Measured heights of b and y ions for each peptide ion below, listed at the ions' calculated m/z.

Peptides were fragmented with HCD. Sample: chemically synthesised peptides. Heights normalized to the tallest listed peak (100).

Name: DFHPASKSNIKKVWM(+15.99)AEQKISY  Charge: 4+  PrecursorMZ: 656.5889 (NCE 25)
182.08 23 y1
269.11 28 y2
400.16 58 b3
492.73 8 b9++
493.24 5 y8++
585.32 6 y14+++
595.98 6 b15+++
614.33 6 y15+++
638.35 6 y5
662.67 6 b17+++
709.71 6 y18+++
742.06 100 y19+++
748.05 13 b19+++
785.75 15 b20+++
787.75 5 y20+++
814.76 6 b21+++
820.45 8 y13++
838.43 5 y7

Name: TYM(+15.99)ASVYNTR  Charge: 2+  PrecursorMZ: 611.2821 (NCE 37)
175.12 15 y1
265.12 18 b2
276.17 9 y2
390.21 12 y3
412.15 10 b3
479.23 1 y8++
483.19 1 b4
553.27 41 y4
652.34 30 y5
669.29 1 b6
739.37 72 y6
810.41 100 y7
957.45 16 y8

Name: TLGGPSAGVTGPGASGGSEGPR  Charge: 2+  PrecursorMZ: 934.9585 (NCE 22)
329.19 19 y3
513.27 8 b6
584.30 26 b7
602.29 5 y6
641.33 9 b8
659.31 14 y7
740.39 35 b9
746.34 22 y8
770.87 43 y18++
799.38 28 y19++
827.89 100 y20++
841.44 25 b10
898.46 19 b11
971.45 51 y11
1028.48 70 y12
1123.57 10 b14
1129.52 93 y13
1210.61 6 b15
1228.59 11 y14
1285.61 71 y15
1356.65 8 y16
1443.68 4 y17
1540.72 9 b19
1540.73 9 y18

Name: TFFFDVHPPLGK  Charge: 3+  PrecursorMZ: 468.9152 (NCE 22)
147.11 1 y1
204.13 1 y2
249.12 18 b2
256.17 1 y5++
317.22 1 y3
324.70 1 y6++
374.23 5 y7++
396.19 2 b3
414.27 1 y4
431.74 3 y8++
447.71 1 b7++
505.28 15 y9++
511.32 12 y5
543.26 1 b4
578.81 100 y10++
648.38 3 y6
652.35 8 y11++
658.29 1 b5
747.45 1 y7
757.36 1 b6
862.48 3 y8
894.41 1 b7
1009.55 1 y9

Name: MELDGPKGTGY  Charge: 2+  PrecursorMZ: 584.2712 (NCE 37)
182.08 30 y1
239.10 16 y2
261.09 100 b2
340.15 5 y3
374.17 4 b3
397.17 3 y4
489.20 1 b4
525.27 9 y5
622.32 29 y6
679.34 69 y7
794.37 32 y8
828.39 3 b8
907.45 25 y9
929.44 1 b9
1036.49 7 y10

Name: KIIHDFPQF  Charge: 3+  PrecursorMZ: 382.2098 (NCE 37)
166.09 100 y1
242.19 14 b2
246.67 13 b4++
304.18 52 b5++
355.27 7 b3
377.72 9 b6++
492.33 11 b4
607.36 42 b5
754.42 13 b6

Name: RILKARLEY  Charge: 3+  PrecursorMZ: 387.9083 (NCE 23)
182.08 36 y1
256.19 2 b4++
270.19 12 b2
291.71 4 b5++
311.12 1 y2
326.18 1 y5++
369.76 8 b6++
383.28 31 b3
390.22 6 y6++
424.21 1 y3
426.30 8 b7++
446.77 1 y7++
490.82 100 b8++
511.37 6 b4
580.31 5 y4
651.35 29 y5
779.44 4 y6
892.53 1 y7

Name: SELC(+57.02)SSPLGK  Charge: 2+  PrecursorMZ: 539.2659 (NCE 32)
147.11 4 y1
204.13 19 y2
217.08 100 b2
317.22 3 y3
330.17 15 b3
374.69 11 y7++
414.27 36 y4
431.23 20 y8++
490.20 2 b4
501.30 15 y5
577.23 1 b5
588.34 61 y6
748.37 81 y7
861.45 58 y8
874.40 1 b8
990.49 1 y9

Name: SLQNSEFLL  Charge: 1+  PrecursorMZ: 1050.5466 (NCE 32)
201.12 78 b2
245.19 17 y2
329.18 100 b3
443.22 54 b4
530.26 62 b5
659.30 17 b6
806.37 15 b7

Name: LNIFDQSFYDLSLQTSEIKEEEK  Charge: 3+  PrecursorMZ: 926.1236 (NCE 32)
147.11 10 y1
228.13 100 b2
341.22 24 b3
534.24 10 y4
662.34 18 y5
667.35 5 y11++
767.40 7 y13++
775.42 5 y6
824.92 8 y14++
904.46 7 y7
906.45 10 y15++
979.98 7 y16++
991.49 12 y8
1023.50 16 y17++
1087.53 6 y18++
1092.54 25 y9
1145.04 12 y19++
1218.58 17 y20++
1220.60 20 y10
1333.68 8 y11
1420.72 23 y12
1533.80 11 y13
1648.83 8 y14
1811.89 5 y15

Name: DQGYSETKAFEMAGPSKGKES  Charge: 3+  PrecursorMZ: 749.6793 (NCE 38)
106.05 9 y1
244.09 100 b2
301.11 73 b3
363.19 10 y3
366.70 12 y7++
395.21 15 y8++
420.21 21 y4
430.73 4 y9++
464.18 6 b4
496.25 3 y10++
548.30 25 y5
635.34 16 y6
732.39 34 y7
733.87 5 y14++
784.39 8 y15++
789.41 46 y8
860.45 33 y9
892.43 7 y17++
980.43 8 b9
991.49 16 y10
1002.47 12 y19++
1120.53 10 y11
1127.50 5 b10
1267.60 9 y12
1338.64 12 y13